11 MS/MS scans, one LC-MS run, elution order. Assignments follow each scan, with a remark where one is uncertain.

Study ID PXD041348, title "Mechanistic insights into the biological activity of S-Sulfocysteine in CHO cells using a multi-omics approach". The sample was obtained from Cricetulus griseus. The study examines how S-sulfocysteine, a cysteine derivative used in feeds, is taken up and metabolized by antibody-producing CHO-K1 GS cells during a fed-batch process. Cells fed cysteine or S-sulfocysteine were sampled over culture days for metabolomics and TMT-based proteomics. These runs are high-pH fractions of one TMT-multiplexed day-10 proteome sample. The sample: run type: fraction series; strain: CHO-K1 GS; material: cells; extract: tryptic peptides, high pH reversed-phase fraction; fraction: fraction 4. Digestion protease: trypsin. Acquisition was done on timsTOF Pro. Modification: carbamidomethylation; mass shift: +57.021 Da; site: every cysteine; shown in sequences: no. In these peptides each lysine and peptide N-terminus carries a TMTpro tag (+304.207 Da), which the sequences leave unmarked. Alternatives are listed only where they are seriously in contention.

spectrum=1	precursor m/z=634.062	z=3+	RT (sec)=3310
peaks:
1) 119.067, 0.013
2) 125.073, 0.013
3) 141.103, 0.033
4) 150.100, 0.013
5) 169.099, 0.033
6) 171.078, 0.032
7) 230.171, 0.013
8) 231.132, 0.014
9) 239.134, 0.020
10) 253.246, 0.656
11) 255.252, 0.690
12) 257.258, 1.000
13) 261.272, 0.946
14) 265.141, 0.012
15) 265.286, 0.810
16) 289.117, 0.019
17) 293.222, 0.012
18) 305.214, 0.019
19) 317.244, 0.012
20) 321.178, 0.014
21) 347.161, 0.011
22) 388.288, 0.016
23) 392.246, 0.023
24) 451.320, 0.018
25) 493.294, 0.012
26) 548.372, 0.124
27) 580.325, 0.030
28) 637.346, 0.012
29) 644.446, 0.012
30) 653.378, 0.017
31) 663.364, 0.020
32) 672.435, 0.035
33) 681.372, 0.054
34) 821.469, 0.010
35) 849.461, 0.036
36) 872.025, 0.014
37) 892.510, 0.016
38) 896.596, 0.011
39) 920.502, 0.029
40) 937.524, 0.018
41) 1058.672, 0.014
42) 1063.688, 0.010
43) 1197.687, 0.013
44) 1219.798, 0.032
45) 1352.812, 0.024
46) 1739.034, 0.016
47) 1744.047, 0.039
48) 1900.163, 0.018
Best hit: STSTPAAKPK
Confidence: fairly confident
Organism: Cricetulus griseus
Cleavage: one end was not made by the enzyme
What each peak is:
m/z 451.320: y1
m/z 548.372: y2
m/z 1219.798: y6
m/z 392.246: b1
m/z 493.294: b2
m/z 580.325: b3
m/z 681.372: b4
m/z 849.461: b6
m/z 920.502: b7
m/z 1352.812: b8
m/z 663.364: b4-H2O
m/z 653.378: a4
m/z 821.469: a6
m/z 892.510: a7
m/z 1900.163: p
m/z 305.214: whole tag

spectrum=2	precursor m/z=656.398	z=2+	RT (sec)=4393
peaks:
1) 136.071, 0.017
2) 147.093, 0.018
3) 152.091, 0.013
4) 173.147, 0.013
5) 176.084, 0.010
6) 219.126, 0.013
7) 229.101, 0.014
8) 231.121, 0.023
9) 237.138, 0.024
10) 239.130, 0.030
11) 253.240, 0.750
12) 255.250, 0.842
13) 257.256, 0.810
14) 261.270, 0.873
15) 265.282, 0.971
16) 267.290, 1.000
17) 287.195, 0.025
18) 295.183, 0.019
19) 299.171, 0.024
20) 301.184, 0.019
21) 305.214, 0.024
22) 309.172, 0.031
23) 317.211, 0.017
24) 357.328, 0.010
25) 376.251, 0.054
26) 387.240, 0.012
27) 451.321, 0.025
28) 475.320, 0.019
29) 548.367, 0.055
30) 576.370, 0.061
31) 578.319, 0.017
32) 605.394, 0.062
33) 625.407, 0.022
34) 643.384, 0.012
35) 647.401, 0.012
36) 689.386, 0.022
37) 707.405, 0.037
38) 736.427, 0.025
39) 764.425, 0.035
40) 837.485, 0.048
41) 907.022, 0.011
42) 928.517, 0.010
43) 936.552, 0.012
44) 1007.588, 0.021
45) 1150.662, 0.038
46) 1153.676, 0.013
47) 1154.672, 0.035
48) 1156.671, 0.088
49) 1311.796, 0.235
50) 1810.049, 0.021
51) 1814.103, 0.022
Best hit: AVTMGPK
Confidence: fairly confident
Cleavage: one end was not made by the enzyme
What each peak is:
m/z 451.321: y1
m/z 548.367: y2
m/z 605.394: y3
m/z 736.427: y4
m/z 837.485: y5
m/z 936.552: y6
m/z 376.251: b1
m/z 475.320: b2
m/z 576.370: b3
m/z 707.405: b4
m/z 764.425: b5
m/z 689.386: b4-H2O
m/z 647.401: p-H2O(2+)
m/z 1311.796: p
m/z 305.214: whole tag

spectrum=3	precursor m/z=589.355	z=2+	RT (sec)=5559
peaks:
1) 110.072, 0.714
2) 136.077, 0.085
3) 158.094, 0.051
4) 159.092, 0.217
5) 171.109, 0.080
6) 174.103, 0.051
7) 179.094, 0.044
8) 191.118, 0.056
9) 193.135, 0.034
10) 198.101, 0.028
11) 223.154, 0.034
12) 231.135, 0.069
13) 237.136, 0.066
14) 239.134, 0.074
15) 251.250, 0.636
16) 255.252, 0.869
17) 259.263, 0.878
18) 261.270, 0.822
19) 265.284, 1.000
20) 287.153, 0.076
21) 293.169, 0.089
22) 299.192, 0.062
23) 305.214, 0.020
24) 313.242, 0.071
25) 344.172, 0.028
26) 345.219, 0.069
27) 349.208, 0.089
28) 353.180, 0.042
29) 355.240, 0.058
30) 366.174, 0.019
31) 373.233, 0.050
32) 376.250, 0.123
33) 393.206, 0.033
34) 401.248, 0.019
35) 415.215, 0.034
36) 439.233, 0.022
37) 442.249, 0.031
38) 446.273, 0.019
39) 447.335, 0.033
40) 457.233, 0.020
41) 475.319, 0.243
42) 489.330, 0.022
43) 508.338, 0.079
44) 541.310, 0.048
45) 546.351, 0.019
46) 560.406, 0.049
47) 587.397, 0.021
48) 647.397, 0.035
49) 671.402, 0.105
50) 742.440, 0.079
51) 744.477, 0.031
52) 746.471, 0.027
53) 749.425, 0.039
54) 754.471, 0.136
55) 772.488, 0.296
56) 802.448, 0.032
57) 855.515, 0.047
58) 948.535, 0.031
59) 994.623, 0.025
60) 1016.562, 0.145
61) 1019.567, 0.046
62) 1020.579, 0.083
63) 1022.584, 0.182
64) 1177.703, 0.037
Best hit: ALGTVAWR
Confidence: tentative
What each peak is:
m/z 802.448: y7
m/z 376.250: b1
m/z 489.330: b2
m/z 546.351: b3
m/z 647.397: b4
m/z 746.471: b5
m/z 344.172: y2-NH3
m/z 159.092: imm. W

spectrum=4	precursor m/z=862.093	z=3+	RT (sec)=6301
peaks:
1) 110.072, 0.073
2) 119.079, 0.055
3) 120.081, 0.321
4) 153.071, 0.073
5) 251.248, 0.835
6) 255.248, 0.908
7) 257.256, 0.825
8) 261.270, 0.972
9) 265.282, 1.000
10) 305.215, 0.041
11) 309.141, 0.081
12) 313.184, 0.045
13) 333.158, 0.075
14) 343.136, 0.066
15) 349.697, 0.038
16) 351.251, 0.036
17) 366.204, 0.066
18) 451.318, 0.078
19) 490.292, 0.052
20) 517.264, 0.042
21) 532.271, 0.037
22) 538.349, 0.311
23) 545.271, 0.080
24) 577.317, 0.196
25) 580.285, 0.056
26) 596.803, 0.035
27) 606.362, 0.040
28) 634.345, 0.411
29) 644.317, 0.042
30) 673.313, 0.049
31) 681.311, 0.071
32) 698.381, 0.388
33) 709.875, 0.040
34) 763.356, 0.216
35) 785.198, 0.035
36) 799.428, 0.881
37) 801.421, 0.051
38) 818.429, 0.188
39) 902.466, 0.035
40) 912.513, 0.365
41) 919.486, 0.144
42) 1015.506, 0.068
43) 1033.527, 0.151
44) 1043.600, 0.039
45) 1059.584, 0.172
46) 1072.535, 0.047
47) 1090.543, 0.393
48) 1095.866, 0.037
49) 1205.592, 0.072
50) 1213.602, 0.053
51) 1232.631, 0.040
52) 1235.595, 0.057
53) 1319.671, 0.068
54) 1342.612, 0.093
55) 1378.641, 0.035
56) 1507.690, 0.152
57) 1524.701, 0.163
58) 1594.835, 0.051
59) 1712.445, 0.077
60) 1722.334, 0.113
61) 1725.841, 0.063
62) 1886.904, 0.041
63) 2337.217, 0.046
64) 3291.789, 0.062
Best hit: ANSGPSTNGCQFFITCSK
Confidence: confident
Cleavage: one end was not made by the enzyme
What each peak is:
m/z 451.318: y1
m/z 538.349: y2
m/z 698.381: y3
m/z 349.697: y3(2+)
m/z 799.428: y4
m/z 912.513: y5
m/z 1059.584: y6
m/z 490.292: b2
m/z 577.317: b3
m/z 634.345: b4
m/z 818.429: b6
m/z 919.486: b7
m/z 1033.527: b8
m/z 1090.543: b9
m/z 1378.641: b11
m/z 1886.904: b15
m/z 902.466: b7-NH3
m/z 1015.506: b8-H2O
m/z 1072.535: b9-H2O
m/z 1507.690: b12-H2O
m/z 120.081: imm. F
m/z 305.215: whole tag

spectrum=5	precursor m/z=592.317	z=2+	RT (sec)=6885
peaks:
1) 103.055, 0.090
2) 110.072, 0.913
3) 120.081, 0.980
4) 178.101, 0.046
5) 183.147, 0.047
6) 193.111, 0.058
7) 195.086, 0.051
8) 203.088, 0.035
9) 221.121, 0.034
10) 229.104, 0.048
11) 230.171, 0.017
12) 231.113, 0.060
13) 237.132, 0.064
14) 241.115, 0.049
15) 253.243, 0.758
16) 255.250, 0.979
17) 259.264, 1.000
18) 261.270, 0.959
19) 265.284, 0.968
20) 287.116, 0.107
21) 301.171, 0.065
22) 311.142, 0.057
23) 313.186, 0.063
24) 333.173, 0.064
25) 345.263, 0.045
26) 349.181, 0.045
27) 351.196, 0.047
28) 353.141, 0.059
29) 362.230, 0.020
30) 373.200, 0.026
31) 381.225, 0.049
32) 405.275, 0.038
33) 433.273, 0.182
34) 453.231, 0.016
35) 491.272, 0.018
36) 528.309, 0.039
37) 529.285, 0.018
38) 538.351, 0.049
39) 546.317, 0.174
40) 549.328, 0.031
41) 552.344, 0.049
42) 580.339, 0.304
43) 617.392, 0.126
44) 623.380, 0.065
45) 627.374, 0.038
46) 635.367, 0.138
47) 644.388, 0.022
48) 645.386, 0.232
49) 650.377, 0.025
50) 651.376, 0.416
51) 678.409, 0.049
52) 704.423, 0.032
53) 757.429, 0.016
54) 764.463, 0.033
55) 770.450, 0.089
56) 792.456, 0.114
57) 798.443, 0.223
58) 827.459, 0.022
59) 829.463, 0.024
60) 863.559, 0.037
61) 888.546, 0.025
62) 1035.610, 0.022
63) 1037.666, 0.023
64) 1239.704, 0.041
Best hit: QFAFVHM
Confidence: doubtful
What each peak is:
m/z 287.116: y2
m/z 433.273: b1
m/z 580.339: b2
m/z 651.376: b3
m/z 798.443: b4
m/z 405.275: a1
m/z 552.344: a2
m/z 623.380: a3
m/z 770.450: a4
m/z 110.072: imm. H
m/z 120.081: imm. F

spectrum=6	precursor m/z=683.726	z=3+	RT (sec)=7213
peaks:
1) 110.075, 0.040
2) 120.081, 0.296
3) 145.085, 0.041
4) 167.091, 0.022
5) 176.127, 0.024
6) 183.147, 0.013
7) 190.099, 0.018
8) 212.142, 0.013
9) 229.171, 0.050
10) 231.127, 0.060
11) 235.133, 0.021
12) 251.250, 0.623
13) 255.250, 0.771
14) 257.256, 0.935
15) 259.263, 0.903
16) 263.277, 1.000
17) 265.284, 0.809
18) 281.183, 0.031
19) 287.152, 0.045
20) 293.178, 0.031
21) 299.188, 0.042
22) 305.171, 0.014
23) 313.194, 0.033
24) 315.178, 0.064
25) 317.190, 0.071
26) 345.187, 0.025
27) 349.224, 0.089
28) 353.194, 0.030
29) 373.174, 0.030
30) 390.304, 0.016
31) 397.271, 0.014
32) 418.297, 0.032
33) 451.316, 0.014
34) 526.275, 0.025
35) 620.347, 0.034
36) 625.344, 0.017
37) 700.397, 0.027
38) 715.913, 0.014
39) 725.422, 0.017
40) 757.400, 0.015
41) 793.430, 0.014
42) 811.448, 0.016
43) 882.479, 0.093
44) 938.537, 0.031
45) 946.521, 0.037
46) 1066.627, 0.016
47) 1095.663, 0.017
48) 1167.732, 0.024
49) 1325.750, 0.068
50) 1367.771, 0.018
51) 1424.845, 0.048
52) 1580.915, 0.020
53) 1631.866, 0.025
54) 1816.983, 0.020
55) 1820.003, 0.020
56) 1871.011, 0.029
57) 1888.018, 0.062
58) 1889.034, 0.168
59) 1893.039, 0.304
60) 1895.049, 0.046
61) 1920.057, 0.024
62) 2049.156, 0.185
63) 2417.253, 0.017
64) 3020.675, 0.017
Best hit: ISDKDASVVGFFR
Confidence: fairly confident
Cleavage: one end was not made by the enzyme
What each peak is:
m/z 235.133: y3(2+)
m/z 526.275: y4
m/z 625.344: y5
m/z 811.448: y7
m/z 882.479: y8
m/z 1631.866: y12
m/z 418.297: b1
m/z 1325.750: b7
m/z 1580.915: b10
m/z 793.430: y7-H2O
m/z 390.304: a1
m/z 2049.156: p
m/z 120.081: imm. F

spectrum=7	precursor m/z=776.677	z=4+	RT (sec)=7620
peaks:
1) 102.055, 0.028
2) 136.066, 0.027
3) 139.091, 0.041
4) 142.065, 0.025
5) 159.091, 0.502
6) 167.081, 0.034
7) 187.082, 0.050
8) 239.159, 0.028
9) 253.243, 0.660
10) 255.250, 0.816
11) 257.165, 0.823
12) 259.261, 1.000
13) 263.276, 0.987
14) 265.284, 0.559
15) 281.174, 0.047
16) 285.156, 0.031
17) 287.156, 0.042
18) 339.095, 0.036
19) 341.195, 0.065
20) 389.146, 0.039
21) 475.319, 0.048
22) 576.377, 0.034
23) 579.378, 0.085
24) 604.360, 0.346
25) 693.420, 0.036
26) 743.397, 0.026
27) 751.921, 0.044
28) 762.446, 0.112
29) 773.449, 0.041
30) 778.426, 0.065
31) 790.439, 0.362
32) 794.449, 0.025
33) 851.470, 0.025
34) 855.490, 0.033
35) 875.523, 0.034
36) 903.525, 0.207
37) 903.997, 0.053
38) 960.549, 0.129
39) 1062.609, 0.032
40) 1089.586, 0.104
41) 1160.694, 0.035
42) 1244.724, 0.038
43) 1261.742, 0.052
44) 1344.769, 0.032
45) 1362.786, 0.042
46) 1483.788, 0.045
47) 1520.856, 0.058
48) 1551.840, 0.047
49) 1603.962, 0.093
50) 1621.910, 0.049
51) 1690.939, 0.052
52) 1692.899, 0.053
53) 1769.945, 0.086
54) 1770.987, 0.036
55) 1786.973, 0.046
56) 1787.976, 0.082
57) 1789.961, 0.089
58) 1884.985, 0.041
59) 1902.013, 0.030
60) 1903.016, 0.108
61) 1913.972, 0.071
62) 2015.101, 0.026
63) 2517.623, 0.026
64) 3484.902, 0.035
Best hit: GLEWIGEINPDSSTINYTPFLK at M+1
Confidence: leaning
What each peak is:
m/z 475.319: b2
m/z 604.360: b3
m/z 790.439: b4
m/z 903.525: b5
m/z 960.549: b6
m/z 1089.586: b7
m/z 762.446: a4
m/z 875.523: a5
m/z 1551.840: p(2+)
m/z 102.055: imm. E
m/z 159.091: imm. W

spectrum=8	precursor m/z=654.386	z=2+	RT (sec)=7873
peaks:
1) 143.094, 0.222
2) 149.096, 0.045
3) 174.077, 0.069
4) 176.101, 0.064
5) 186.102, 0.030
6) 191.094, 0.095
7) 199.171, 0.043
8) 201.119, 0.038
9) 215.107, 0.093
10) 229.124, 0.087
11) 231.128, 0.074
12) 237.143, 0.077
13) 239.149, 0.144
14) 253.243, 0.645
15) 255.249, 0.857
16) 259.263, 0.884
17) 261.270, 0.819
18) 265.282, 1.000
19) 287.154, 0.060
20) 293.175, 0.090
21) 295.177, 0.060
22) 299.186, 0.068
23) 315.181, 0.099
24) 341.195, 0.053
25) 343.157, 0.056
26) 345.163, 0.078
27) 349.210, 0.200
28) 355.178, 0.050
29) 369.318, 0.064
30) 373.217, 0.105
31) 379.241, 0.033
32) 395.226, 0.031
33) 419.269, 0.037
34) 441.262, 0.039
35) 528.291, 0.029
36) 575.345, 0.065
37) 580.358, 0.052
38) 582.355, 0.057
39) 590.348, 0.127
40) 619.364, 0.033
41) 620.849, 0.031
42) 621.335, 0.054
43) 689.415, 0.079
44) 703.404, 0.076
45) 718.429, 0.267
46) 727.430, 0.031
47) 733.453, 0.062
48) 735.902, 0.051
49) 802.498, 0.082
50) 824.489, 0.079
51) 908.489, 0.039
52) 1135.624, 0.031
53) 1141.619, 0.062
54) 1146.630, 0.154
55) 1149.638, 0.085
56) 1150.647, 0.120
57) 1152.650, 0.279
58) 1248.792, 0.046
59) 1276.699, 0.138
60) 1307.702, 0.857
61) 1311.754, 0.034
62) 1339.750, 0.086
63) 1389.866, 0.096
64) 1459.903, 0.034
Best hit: AVDVLLSMR
Confidence: doubtful
What each peak is:
m/z 619.364: y5
m/z 718.429: y6
m/z 590.348: b3
m/z 689.415: b4
m/z 802.498: b5

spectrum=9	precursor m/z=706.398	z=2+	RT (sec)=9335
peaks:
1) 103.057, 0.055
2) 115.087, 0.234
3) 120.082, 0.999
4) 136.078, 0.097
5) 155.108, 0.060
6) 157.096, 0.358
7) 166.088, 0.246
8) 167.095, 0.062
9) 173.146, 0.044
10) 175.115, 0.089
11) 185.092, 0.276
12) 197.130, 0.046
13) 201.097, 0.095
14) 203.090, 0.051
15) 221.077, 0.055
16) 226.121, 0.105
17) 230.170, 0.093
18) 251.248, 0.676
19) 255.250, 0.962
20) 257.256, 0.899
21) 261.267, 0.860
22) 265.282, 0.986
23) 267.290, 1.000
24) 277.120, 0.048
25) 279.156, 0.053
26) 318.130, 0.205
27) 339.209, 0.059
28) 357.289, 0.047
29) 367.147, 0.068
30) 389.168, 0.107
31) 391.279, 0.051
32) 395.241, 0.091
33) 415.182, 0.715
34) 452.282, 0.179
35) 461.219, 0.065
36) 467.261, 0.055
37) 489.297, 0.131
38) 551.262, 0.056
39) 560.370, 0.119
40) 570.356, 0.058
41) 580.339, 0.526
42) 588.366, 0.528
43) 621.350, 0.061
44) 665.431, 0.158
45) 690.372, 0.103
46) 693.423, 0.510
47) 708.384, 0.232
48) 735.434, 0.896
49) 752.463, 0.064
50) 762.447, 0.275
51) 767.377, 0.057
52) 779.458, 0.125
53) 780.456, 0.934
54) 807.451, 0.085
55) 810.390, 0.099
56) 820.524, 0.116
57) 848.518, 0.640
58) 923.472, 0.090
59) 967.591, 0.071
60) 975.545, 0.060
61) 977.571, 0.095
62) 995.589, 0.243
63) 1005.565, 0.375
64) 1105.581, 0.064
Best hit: FQISPQLQF
Confidence: confident
Cleavage: one end was not made by the enzyme
What each peak is:
m/z 166.088: y1
m/z 452.282: b1
m/z 580.339: b2
m/z 693.423: b3
m/z 780.456: b4
m/z 1005.565: b6
m/z 277.120: y2-NH3
m/z 762.447: b4-H2O
m/z 665.431: a3
m/z 752.463: a4
m/z 977.571: a6
m/z 467.261: int PQLQ
m/z 120.082: imm. F

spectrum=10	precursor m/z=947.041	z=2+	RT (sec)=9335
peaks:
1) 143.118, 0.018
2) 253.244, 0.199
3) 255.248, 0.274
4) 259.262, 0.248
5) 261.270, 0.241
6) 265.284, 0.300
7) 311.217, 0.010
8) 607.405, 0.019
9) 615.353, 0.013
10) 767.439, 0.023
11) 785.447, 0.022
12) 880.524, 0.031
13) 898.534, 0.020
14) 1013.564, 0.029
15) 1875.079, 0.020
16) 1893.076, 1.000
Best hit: YFGLLDICGVK
Confidence: fairly confident
Cleavage: one end was not made by the enzyme
What each peak is:
m/z 607.405: y3
m/z 767.439: y4
m/z 880.524: y5
m/z 615.353: b2
m/z 785.447: b4
m/z 898.534: b5
m/z 1013.564: b6
m/z 1893.076: p

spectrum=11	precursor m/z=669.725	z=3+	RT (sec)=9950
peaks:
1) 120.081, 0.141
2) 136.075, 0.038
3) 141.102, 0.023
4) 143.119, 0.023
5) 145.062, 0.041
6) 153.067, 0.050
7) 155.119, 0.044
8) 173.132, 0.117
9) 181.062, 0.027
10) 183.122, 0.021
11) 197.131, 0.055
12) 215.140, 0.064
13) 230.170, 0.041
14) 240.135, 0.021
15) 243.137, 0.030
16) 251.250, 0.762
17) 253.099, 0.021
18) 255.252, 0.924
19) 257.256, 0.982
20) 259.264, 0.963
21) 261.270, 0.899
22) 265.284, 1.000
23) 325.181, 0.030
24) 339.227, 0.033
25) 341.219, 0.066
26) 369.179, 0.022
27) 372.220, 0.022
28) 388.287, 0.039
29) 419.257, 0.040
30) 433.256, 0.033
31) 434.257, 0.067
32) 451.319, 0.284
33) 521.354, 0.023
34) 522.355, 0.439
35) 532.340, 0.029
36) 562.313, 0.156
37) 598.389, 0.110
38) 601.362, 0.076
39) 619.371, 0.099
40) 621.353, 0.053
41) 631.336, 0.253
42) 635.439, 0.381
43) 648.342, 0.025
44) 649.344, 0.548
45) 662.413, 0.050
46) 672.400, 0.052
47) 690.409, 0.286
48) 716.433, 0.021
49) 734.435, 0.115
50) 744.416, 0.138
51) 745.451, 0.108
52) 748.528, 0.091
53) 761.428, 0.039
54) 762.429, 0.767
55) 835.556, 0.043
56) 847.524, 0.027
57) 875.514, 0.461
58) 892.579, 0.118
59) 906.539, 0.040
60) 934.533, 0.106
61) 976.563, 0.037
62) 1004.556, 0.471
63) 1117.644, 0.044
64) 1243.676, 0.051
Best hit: NLSAPFISQFFK
Confidence: fairly confident
Cleavage: one end was not made by the enzyme
What each peak is:
m/z 451.319: y1
m/z 598.389: y2
m/z 745.451: y3
m/z 419.257: b1
m/z 532.340: b2
m/z 619.371: b3
m/z 690.409: b4
m/z 934.533: b6
m/z 601.362: b3-H2O
m/z 672.400: b4-H2O
m/z 662.413: a4
m/z 906.539: a6
m/z 120.081: imm. F